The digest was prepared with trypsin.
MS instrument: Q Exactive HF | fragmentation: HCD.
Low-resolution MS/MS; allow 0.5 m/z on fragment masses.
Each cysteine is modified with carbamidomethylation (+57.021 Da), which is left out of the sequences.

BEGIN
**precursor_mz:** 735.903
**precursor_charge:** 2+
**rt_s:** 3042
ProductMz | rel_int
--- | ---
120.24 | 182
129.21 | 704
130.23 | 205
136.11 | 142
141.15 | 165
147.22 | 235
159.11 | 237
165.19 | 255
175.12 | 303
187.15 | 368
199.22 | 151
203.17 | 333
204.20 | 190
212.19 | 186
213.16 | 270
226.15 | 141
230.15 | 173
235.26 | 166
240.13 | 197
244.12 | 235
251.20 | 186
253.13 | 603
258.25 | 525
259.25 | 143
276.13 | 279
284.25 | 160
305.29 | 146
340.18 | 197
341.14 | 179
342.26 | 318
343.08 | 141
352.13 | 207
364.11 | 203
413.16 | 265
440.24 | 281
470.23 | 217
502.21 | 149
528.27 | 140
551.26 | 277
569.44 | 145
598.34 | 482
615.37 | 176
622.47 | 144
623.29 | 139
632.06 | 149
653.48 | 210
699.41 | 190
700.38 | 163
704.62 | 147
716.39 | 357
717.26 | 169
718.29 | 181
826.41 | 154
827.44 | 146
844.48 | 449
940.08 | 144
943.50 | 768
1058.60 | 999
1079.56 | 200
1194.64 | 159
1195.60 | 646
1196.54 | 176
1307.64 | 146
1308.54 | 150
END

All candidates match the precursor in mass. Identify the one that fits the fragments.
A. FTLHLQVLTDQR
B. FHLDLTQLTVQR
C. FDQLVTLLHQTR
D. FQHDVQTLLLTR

Choice D (FQHDVQTLLLTR).

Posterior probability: 0.99
Marked peaks: 175.12 [y(1)], 276.13 [b(2) or y(2)], 413.16 [b(3)], 502.21 [y(4)], 528.27 [b(4)], 615.37 [y(5)], 699.41 [y(6)-NH3], 716.39 [y(6)], 717.26 [y(6) 13C], 844.48 [y(7)], 943.50 [y(8)], 1058.60 [y(9)], 1195.60 [y(10)], 1196.54 [y(10) 13C]